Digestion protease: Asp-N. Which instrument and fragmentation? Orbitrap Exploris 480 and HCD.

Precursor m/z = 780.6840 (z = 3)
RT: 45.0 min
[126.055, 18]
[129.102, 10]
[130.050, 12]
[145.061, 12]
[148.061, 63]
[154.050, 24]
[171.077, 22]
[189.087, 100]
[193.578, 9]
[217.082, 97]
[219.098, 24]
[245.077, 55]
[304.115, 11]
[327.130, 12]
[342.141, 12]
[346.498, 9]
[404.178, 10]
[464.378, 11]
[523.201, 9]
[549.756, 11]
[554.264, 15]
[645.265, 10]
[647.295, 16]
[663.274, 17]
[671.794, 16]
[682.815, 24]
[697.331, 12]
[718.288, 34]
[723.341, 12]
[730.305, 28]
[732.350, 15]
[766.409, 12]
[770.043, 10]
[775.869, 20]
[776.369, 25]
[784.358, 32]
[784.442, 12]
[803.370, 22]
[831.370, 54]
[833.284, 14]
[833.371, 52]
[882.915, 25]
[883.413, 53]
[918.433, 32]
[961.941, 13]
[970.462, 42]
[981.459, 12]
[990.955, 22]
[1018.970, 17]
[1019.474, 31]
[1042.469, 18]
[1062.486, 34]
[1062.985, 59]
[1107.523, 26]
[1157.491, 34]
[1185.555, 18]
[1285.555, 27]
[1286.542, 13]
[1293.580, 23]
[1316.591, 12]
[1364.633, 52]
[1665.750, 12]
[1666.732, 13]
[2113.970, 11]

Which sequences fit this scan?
{"SESGGSAVDSVAGEHSVSGRSSAYG": "99%"}

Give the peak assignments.
697.33 [y7], 784.36 [y8], 970.46 [y10], 1107.52 [y11], 554.26 [y11(2+)], 1293.58 [y13], 647.30 [y13(2+)], 1364.63 [y14], 682.82 [y14(2+)], 732.35 [y15(2+)], 775.87 [y16(2+)], 1665.75 [y17], 833.37 [y17(2+)], 882.92 [y18(2+)], 918.43 [y19(2+)], 961.94 [y20(2+)], 1018.97 [y22(2+)], 1062.49 [y23(2+)], 217.08 [b2], 304.12 [b3], 723.34 [y15-H2O(2+)], 981.46 [y21-H2O(2+)], 1042.47 [b23-H2O(2+)], 189.09 [a2], 145.06 [int(SG)], 776.37 [y16(2+) 13C], 883.41 [y18(2+) 13C], 1019.47 [y22(2+) 13C], 1062.99 [y23(2+) 13C]

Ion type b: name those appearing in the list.
b2 and b3.

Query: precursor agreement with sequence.
The expected m/z is 780.6827, making the error +1.7 ppm.